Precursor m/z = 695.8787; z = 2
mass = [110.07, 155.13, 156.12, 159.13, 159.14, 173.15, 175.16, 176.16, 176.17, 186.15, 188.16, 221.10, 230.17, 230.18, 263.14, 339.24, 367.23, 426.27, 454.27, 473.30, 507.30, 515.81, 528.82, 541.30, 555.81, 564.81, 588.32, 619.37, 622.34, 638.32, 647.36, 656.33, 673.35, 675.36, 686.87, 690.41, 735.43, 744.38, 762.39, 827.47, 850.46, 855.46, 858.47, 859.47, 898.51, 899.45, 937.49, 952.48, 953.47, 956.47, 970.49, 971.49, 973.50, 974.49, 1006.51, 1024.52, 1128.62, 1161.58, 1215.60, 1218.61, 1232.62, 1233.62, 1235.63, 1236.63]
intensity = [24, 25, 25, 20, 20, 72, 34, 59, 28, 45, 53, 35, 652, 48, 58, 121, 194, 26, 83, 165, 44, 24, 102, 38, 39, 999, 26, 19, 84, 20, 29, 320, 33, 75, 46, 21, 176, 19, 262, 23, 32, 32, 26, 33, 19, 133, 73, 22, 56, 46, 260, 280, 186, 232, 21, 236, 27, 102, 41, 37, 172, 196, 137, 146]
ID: (+229.16)-HSSDK(+229.16)DPF (0.99)
Formula: C56[13C]8H97N13[15N]2O19; Mass error: +9.6 ppm; Share of listed intensity explained: 50%; Bond coverage: 6 of 7; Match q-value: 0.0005; Species: Desulfitobacterium hafniense; Neutral mass: 1389.743 Da; Residues whose order the peaks leave open: P7-F8
Fragment annotation: 564.81 = b6^2; 230.17 = tag ion; 656.33 = b4; 1024.52 = y7; 367.23 = b1; 735.43 = y4; 339.24 = a1; 454.27 = b2; 675.36 = internal-SDK(+229.16)D; 937.49 = y6; 263.14 = y2; 686.87 = parent-H2O^2; 507.30 = b5^2; 555.81 = b6-H2O^2; 541.30 = b3; 850.46 = y5; 647.36 = internal-SSDK(+229.16); 1128.62 = b6; 426.27 = a2; 588.32 = internal-DK(+229.16)D; 110.07 = imm(H); 1006.51 = y7-H2O; 638.32 = b4-H2O

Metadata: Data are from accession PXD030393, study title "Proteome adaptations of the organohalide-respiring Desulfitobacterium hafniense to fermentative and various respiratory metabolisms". The sample derives from Desulfitobacterium hafniense DCB-2. Conditions of this sample: strain: DCB-2; material: cells; extract: OFF-Gel peptide fraction; fraction: 04. The proteins underwent trypsin digestion. Spectra were acquired by HCD fragmentation; the instrument was Orbitrap Fusion Lumos.